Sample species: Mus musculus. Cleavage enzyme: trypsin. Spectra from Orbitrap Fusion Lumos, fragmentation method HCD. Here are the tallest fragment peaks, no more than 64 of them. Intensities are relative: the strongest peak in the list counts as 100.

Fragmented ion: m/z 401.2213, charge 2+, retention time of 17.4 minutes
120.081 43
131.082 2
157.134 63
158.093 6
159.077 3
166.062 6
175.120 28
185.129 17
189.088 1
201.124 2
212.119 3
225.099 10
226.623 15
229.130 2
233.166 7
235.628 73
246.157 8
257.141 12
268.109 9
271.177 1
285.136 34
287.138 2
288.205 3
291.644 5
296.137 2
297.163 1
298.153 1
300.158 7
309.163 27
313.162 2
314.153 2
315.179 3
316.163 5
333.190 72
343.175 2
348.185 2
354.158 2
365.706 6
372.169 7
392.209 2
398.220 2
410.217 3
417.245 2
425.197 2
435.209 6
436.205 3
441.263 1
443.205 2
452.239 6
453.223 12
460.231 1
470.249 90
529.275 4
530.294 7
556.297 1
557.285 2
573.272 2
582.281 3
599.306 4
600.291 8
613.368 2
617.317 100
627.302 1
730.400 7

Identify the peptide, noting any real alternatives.
ALFHSAR, secure, 99%

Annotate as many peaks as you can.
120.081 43 immonium F
131.082 2 int SA-28
157.134 63 a2
158.093 6 y1-17
159.077 3 int SA
166.062 6 none
175.120 28 y1
185.129 17 b2
189.088 1 none
201.124 2 none
212.119 3 none
225.099 10 int HS
226.623 15 y4-18(2+)
229.130 2 y2-17
233.166 7 none
235.628 73 y4(2+)
246.157 8 y2
257.141 12 int FH-28
268.109 9 none
271.177 1 none
285.136 34 int FH
287.138 2 none
288.205 3 none
291.644 5 none
296.137 2 int HSA
297.163 1 none
298.153 1 none
300.158 7 y5-18(2+)
309.163 27 y5(2+)
313.162 2 none
314.153 2 none
315.179 3 y3-18
316.163 5 y3-17
333.190 72 y3
343.175 2 none
348.185 2 none
354.158 2 int FHS-18
365.706 6 y6(2+)
372.169 7 int FHS
392.209 2 none
398.220 2 int LFH
410.217 3 none
417.245 2 none
425.197 2 none
435.209 6 none
436.205 3 none
441.263 1 none
443.205 2 int FHSA
452.239 6 y4-18
453.223 12 y4-17
460.231 1 none
470.249 90 y4
529.275 4 none
530.294 7 none
556.297 1 none
557.285 2 none
573.272 2 none
582.281 3 none
599.306 4 y5-18
600.291 8 y5-17
613.368 2 none
617.317 100 y5
627.302 1 none
730.400 7 y6

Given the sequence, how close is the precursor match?
theoretical_mz=401.2219; error=-1.6 ppm.

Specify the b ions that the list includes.
b2.

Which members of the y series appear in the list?
y1, y2, y3, y4, y5 and y6.